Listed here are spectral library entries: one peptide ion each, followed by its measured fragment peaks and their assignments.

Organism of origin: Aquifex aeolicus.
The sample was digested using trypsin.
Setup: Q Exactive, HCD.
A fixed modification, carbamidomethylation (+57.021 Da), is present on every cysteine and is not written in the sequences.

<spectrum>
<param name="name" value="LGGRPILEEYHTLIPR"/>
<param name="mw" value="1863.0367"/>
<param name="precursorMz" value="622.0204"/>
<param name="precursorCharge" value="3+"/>
<mz_values>599.388 199.181 1016.448 244.166 965.542 299.139 1128.602 616.015 159.092 498.340 916.489 368.726 736.448 830.369 456.248 359.719 227.175 803.403 836.500 756.261 1100.616 327.133 773.294 430.173 272.173 1079.542 301.131 683.862 633.838 384.234 1054.466 633.336 441.254 715.344 385.255 247.111 907.391 255.145 561.213 860.510 619.341 175.119 278.114 587.287 594.370 707.460 674.854 201.123 233.092 792.370 747.421 937.548 689.367 527.736 610.350 171.113 450.760 226.155 740.906 1055.486 450.261 731.392 199.163 599.480</mz_values>
<intensity_values>100 98 89 87 63 62 58 52 45 43 42 39 38 34 31 26 23 23 23 21 20 20 19 19 17 16 15 15 15 14 14 14 13 13 13 13 13 12 12 12 11 11 10 10 10 9 9 9 9 9 9 8 8 8 8 7 7 7 7 7 7 7 7 7</intensity_values>
<assignment>"y(5)" "internal-IL-CO" "" "" "b(9)" "" "b(10)" "prec-H2O+++" "" "y(4)" "" "y(6)++" "y(6)" "" "" "y(6)-H2O++" "internal-IL" "" "b(8)" "" "a(10)" "" "" "internal-EYH" "y(2)" "" "internal-YH" "b(12)++" "b(11)++ 13C" "b(4)" "" "b(11)++" "y(7)-H2O++" "" "y(3)" "" "" "y(2)-NH3" "" "" "" "y(1)" "" "" "b(6)" "b(7)" "b(12)-H2O++" "" "" "" "" "a(9)" "" "" "" "b(2)" "y(7)++ 13C" "" "y(12)++" "" "y(7)++" "b(13)-H2O++" "" ""</assignment>
</spectrum>
Posterior probability: 99%

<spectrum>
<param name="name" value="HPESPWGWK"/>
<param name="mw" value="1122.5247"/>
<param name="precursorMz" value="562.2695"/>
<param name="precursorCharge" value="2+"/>
<mz_values>986.472 553.263 493.740 159.092 760.379 235.119 673.346 889.419 791.350 346.151 773.335 246.157 498.269 227.102 249.160 333.193 390.212 272.172 199.108 543.312 175.119 689.222 371.240 609.287 644.372 249.124 319.198 977.428 283.111 811.429 314.134 218.150 355.162 654.288 683.391 959.417 722.370 931.416 185.165 455.718 949.433 451.192 936.474 808.441 682.389 840.372 499.265 326.171 807.434 871.406 576.297 716.317 311.106 447.193 262.140 462.219 187.107 474.267 1003.469 277.156 243.134 655.302 968.472 734.325</mz_values>
<intensity_values>100 67 50 50 49 45 35 34 23 23 22 21 19 18 18 18 17 17 15 14 12 12 12 11 10 10 10 10 9 9 9 9 8 8 8 8 7 7 7 7 7 7 7 7 7 7 6 6 6 6 6 6 6 6 6 6 6 6 5 5 5 5 5 5</intensity_values>
<assignment>"y(8)" "prec-H2O++" "y(8)++" "imm(W)" "y(6)" "b(2)" "y(5)" "y(7)" "b(7)" "b(3)-H2O" "b(7)-H2O" "" "" "internal-PE" "" "y(2)" "y(3)" "" "internal-PE-CO" "" "" "" "" "" "" "" "" "b(8)" "" "" "internal-PES" "" "" "internal-PESPWG" "" "b(8)-H2O" "" "" "" "" "a(8)" "b(4)" "" "" "" "" "" "" "" "y(7)-H2O" "y(4)" "b(6)-H2O" "" "" "" "" "" "" "" "" "" "" "y(8)-H2O" "b(6)"</assignment>
</spectrum>
Posterior probability: 99%

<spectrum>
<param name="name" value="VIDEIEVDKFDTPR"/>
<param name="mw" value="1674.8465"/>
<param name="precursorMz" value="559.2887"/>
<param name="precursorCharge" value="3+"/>
<mz_values>615.385 249.123 842.511 185.165 732.354 277.118 391.161 201.123 245.077 175.119 843.503 728.466 1106.549 977.497 215.139 682.368 878.429 213.159 200.138 763.414 173.128 595.654 373.220 358.162 635.317 845.434 243.134 502.242 855.474 370.211 157.133 170.060 424.257 171.112 249.160 971.559 159.091 229.119 240.133 242.149 610.323 329.183 183.149 788.901 246.181 173.092 893.482 553.778 197.128 605.349 185.129 601.797 545.302 846.423 487.322 228.133 954.531 625.299 686.452 341.685 890.473 675.344 311.172 211.144</mz_values>
<intensity_values>100 95 88 79 71 59 47 43 33 33 32 30 28 26 25 25 25 25 24 23 23 22 22 22 20 20 19 19 18 18 18 17 17 17 17 17 16 16 16 15 15 15 15 14 14 14 13 13 13 13 13 13 13 12 12 11 11 11 11 11 11 11 11 10</intensity_values>
<assignment>"" "" "" "a(2)" "y(12)++" "" "" "" "" "y(1)" "" "" "y(9)" "y(8)" "" "" "y(7)" "b(2)" "" "y(6)" "" "" "y(3)" "internal-IDE" "y(5)" "" "" "" "" "" "" "" "" "" "" "" "" "" "" "" "y(10)++" "" "" "y(13)++" "" "" "" "y(9)++" "" "" "" "y(10)-NH3++" "" "" "" "" "" "" "" "" "" "" "" ""</assignment>
</spectrum>
Posterior probability: 99%

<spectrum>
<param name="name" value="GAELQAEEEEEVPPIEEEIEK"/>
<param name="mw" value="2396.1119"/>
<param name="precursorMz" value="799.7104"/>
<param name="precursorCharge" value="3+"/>
<mz_values>542.282 1083.556 887.459 986.506 1043.546 1289.620 213.160 694.844 185.165 258.109 288.203 1215.499 493.756 1388.690 808.409 999.580 695.324 259.091 937.454 776.370 1086.427 1174.591 958.406 371.193 570.290 957.421 388.136 1087.457 889.452 1288.629 1125.469 828.381 717.258 701.395 258.144 829.372 1387.695 243.134 370.125 531.289 699.334 499.250 830.423 871.521 845.316 241.082 215.139 362.171 197.128 276.154 955.456 199.144 1065.548 716.272 700.326 772.460 214.119 944.391 647.322 201.123 569.324 615.317 413.236 743.388</mz_values>
<intensity_values>100 76 31 31 26 19 15 15 13 12 12 11 11 10 9 8 8 8 8 7 7 7 6 5 5 5 5 4 4 4 4 4 4 4 4 4 4 4 4 3 3 3 3 3 3 3 3 3 3 3 3 3 3 3 3 3 3 3 3 3 3 3 3 3</intensity_values>
<assignment>"y(9)++" "y(9)" "" "y(8)" "" "" "" "" "" "b(3)" "" "b(11)" "y(8)++" "" "" "" "internal-PPIEEE" "internal-EE" "" "y(6)" "" "" "" "b(4)" "b(6)" "b(9)" "internal-EEE" "" "y(7)" "" "" "b(8)" "" "" "y(2)-H2O" "" "" "internal-EL" "internal-EEE-H2O" "" "b(7)" "b(5)" "" "" "" "internal-EE-H2O" "internal-EL-CO" "" "internal-VP" "y(2)" "" "" "y(9)-H2O" "" "" "" "" "" "y(5)" "" "" "" "" ""</assignment>
</spectrum>
Posterior probability: 99%